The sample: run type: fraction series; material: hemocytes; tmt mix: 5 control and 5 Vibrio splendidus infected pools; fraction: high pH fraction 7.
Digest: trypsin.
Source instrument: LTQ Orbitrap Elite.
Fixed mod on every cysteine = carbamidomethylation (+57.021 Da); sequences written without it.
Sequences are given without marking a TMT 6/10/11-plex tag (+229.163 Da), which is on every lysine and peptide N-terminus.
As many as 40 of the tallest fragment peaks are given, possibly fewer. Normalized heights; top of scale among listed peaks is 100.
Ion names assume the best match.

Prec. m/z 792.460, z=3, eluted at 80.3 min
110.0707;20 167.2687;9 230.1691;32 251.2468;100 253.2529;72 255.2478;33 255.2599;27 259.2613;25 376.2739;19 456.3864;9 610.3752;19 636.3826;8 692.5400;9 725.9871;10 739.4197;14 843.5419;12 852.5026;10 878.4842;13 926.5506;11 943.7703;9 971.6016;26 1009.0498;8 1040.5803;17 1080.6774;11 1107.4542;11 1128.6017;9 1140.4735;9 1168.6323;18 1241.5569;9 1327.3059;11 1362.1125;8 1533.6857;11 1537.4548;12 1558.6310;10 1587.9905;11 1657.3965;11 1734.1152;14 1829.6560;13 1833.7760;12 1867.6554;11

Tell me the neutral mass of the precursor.
2374.358 Da, the result of (m/z minus 1.00728) times 3.

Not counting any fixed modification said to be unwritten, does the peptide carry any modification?
None to report.

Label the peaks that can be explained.
376.2739 y1
610.3752 y3
739.4197 y4
852.5026 y5
1040.5803 y7
1168.6323 y8
843.5419 b3
971.6016 b4
110.0707 Imm-H
230.1691 intact tag

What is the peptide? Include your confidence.
- KQQQHVQSTLESFK - 99%

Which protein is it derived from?
SH3 domain-binding glutamic acid-rich protein (MGAL_10B067948, A0A8B6E8T3), residues 18 to 31.